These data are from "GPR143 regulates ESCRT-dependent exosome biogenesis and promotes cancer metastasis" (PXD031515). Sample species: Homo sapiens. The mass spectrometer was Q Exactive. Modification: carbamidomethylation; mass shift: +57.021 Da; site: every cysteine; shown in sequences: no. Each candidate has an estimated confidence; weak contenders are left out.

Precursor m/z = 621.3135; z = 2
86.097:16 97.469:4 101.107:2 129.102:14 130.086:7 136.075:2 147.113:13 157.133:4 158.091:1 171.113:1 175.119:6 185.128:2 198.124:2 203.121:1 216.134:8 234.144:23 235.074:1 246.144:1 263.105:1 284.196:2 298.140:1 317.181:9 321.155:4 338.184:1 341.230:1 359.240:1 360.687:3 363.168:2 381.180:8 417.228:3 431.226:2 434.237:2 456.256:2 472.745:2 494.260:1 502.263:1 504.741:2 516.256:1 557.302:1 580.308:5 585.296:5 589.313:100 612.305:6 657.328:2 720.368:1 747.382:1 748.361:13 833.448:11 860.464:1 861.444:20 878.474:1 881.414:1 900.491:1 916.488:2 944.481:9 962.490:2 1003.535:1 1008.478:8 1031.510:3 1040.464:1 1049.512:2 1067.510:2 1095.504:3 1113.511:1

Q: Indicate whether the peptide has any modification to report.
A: Yes, namely oxidation on M8.

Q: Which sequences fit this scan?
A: ALRDEYIM(+15.99)SK (0.99)

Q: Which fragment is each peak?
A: [(86.097, "imm. L/I"), (101.107, "imm. K"), (129.102, "y1-H2O"), (130.086, "y1-NH3"), (136.075, "imm. Y"), (147.113, "y1"), (157.133, "a2"), (185.128, "b2"), (216.134, "y2-H2O"), (234.144, "y2"), (235.074, "int. M(+15.99)S"), (317.181, "y3-CH4SO"), (341.230, "b3"), (363.168, "y3-H2O"), (381.180, "y3"), (431.226, "b7^2"), (456.256, "b4"), (494.260, "y4"), (504.741, "b8^2"), (557.302, "a5"), (585.296, "b5"), (589.313, "precursor-CH4SO^2"), (612.305, "precursor-H2O^2"), (657.328, "y5"), (720.368, "a6"), (748.361, "b6"), (833.448, "a7"), (861.444, "b7"), (944.481, "b8-CH4SO"), (1008.478, "b8"), (1031.510, "b9-CH4SO"), (1040.464, "y8-NH3"), (1067.510, "a9"), (1095.504, "b9")]